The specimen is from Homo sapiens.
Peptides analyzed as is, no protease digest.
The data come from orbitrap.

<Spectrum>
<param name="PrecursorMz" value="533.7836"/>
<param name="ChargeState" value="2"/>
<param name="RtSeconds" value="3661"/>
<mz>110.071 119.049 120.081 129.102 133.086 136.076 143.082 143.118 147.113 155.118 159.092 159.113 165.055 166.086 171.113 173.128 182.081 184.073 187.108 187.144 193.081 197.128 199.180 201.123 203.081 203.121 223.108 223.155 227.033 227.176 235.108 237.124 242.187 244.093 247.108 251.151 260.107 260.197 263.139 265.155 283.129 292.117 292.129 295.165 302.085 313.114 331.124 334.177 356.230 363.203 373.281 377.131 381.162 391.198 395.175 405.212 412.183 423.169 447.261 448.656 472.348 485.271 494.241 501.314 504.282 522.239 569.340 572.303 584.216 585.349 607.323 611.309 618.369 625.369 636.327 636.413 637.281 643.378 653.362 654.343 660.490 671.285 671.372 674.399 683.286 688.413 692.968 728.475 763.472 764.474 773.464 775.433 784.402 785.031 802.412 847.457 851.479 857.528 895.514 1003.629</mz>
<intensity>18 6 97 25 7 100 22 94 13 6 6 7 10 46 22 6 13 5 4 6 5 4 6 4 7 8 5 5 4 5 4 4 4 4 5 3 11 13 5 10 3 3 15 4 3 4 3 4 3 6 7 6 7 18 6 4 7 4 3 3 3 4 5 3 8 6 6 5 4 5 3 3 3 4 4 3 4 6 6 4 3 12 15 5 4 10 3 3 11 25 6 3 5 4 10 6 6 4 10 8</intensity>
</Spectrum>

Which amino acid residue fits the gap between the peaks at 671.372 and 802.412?
Observed 131.040, residue mass 131.040, matched to methionine (M).

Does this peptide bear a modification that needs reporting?
No modifications to list.

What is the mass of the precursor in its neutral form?
With 1.00728 as the proton mass, (m/z − 1.00728) × 2 = 1065.553 Da.

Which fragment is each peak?
immonium F = 120.081, y1 = 166.086, b2 = 242.187, y2 = 265.155, internal-NES-18 = 313.114, internal-NES = 331.124, b3 = 356.230, b4 = 485.271, b5 = 572.303, a6 = 643.378, b6-18 = 653.362, b6-17 = 654.343, b6 = 671.372, b7-18 = 784.402, b7 = 802.412

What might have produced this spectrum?
KLNESVMVF (0.99)